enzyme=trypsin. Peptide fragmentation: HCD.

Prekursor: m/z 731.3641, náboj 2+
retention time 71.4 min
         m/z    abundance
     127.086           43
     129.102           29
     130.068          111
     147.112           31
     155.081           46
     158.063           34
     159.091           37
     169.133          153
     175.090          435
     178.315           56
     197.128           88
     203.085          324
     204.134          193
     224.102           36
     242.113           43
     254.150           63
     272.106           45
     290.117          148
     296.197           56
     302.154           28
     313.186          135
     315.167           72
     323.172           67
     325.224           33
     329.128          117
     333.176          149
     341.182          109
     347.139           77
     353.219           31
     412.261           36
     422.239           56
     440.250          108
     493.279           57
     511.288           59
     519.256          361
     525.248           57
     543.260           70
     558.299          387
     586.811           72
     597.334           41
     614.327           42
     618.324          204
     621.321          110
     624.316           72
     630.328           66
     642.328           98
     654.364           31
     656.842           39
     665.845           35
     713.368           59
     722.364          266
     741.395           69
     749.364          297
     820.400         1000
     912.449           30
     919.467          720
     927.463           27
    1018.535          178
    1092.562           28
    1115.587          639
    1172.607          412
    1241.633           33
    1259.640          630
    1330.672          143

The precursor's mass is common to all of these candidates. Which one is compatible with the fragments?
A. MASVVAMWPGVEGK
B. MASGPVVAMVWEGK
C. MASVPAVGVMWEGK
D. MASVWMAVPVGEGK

Candidate B: MASGPVVAMVWEGK.

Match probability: 99%
Peak labels:
* 127.086 = internal-GP-CO
* 129.102 = y1-H2O
* 147.112 = y1
* 155.081 = internal-GP
* 159.091 = immonium W
* 169.133 = internal-PV-CO
* 175.090 = a2
* 197.128 = internal-PV
* 203.085 = b2
* 204.134 = y2
* 224.102 = internal-SGP-H2O
* 242.113 = internal-SGP
* 254.150 = internal-GPV
* 272.106 = b3-H2O
* 290.117 = b3
* 296.197 = internal-PVV
* 302.154 = internal-VAM
* 315.167 = y3-H2O
* 329.128 = b4-H2O
* 333.176 = y3
* 341.182 = internal-SGPV
* 347.139 = b4
* 353.219 = internal-GPVV
* 519.256 = y4
* 525.248 = b6-H2O
* 543.260 = b6
* 558.299 = y10++
* 586.811 = y11++
* 618.324 = y5
* 621.321 = y12-H2O++
* 624.316 = b7-H2O
* 630.328 = y12++
* 642.328 = b7
* 656.842 = y13-H2O++
* 665.845 = y13++
* 713.368 = b8
* 722.364 = p-H2O++
* 749.364 = y6
* 820.400 = y7
* 919.467 = y8
* 1018.535 = y9
* 1115.587 = y10
* 1172.607 = y11
* 1241.633 = y12-H2O
* 1259.640 = y12
* 1330.672 = y13